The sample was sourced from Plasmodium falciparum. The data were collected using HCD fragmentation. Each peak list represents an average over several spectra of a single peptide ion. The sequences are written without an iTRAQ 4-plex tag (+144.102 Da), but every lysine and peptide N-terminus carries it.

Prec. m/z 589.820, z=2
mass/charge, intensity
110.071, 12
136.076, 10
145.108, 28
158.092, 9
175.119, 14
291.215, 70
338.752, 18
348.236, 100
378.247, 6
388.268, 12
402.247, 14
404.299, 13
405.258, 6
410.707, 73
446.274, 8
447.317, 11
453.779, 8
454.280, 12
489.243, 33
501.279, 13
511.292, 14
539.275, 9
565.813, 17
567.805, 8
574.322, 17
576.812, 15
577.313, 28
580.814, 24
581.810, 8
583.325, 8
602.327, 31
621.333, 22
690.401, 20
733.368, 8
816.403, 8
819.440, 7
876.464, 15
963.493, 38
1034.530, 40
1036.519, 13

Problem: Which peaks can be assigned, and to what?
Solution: 175.119 -> y1 | 446.274 -> y4 | 577.313 -> y5 | 690.401 -> y6 | 819.440 -> y7 | 876.464 -> y8 | 963.493 -> y9 | 489.243 -> b4 | 602.327 -> b5 | 733.368 -> b6 | 158.092 -> y1-NH3 | 816.403 -> b7-H2O | 580.814 -> precursor-H2O++ | 145.108 -> tag ion

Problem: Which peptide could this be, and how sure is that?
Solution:
1) ASGELMTVAR 99%

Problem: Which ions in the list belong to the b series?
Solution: b4, b5 and b6.